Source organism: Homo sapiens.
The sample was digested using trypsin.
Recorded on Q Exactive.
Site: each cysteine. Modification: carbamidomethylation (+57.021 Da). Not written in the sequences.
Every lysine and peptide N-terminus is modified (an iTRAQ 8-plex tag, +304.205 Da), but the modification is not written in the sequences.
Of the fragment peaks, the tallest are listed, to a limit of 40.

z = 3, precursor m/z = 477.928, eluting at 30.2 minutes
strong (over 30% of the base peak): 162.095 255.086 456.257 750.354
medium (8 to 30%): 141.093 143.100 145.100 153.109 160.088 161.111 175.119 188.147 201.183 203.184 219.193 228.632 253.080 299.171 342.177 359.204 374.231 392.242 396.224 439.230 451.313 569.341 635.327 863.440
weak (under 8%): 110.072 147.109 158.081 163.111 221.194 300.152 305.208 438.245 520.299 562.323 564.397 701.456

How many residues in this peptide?
It contains 10 residues.

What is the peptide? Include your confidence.
SQDDIIPPSR - 99%

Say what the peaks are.
456.26 -> y4, 750.35 -> b4, 175.12 -> y1, 359.20 -> y3, 569.34 -> y5, 228.63 -> y4++, 863.44 -> b5, 439.23 -> y4-NH3, 635.33 -> b3, 392.24 -> b1, 342.18 -> y3-NH3, 438.25 -> y4-H2O, 520.30 -> b2

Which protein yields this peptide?
Collagen alpha-1(XIV) chain (COL14A1, Q05707), residues 271 to 280.

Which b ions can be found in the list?
b1, b2, b3, b4 and b5.